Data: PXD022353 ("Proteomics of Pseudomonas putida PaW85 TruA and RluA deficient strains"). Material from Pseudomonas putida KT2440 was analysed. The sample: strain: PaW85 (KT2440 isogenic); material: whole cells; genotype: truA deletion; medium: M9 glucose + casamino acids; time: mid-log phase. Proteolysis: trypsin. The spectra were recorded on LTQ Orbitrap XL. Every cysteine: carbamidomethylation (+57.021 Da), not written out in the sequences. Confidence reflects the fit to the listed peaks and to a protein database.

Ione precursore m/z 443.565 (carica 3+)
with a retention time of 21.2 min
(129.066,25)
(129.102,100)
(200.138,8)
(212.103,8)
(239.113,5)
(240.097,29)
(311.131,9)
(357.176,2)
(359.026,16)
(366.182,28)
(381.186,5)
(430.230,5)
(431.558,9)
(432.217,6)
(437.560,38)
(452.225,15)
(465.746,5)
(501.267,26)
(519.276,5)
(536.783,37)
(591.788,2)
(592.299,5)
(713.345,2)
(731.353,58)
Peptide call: QQAAAKPDDKEK (high, 99%)
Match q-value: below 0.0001
Source protein: ATP-dependent RNA helicase RhlE (rhlE, Q88D48)
Location: 432-443
Protein's organism: Pseudomonas putida
Measured neutral mass: 1327.673 Da
Peaks accounted for: 129.102 [y1-H2O], 731.353 [y6], 437.560 [parent-H2O+++], 536.783 [y10++], 240.097 [b2-NH3], 366.182 [y6++], 501.267 [y9++], 452.225 [b5-H2O], 311.131 [b3-NH3], 200.138 [internal AK], 430.230 [y7++], 592.299 [y11-NH3++], 465.746 [y8++], 239.113 [b2-H2O], 381.186 [b4-H2O], 519.276 [y4], 713.345 [y6-H2O], 357.176 [y6-H2O++], 591.788 [b11++]